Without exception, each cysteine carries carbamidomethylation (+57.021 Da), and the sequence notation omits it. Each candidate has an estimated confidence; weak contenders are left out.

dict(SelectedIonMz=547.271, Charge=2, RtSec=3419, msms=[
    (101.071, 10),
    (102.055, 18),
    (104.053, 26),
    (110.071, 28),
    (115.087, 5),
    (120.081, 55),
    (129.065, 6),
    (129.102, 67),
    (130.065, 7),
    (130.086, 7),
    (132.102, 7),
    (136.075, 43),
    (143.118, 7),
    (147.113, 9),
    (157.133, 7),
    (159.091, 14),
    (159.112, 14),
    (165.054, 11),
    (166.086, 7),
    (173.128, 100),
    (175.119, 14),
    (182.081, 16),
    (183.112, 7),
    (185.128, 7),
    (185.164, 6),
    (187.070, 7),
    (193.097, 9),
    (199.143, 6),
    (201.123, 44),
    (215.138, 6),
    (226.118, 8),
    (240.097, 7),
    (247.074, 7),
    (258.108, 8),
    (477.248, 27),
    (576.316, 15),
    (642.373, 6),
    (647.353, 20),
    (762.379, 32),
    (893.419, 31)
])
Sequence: SLMN[Deamidated]AVGCLK (prob. 99%)
Chemical formula: C45H80N12O15S2
Theoretical neutral mass: 1092.5308 Da
Intensity explained: 55%
Cleavages seen: 6 of 9
Assigned peaks:
104.053: imm(M)
129.102: y1-H2O
130.086: y1-NH3
147.113: y1
173.128: a2
183.112: b2-H2O
187.070: internal N[Deamidated]A
201.123: b2
247.074: internal MN[Deamidated]
477.248: y4
576.316: y5
647.353: y6
762.379: y7
893.419: y8

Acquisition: Biological source: Homo sapiens. Conditions of this sample: material: ejaculated spermatozoa. The experiment used HCD for fragmentation.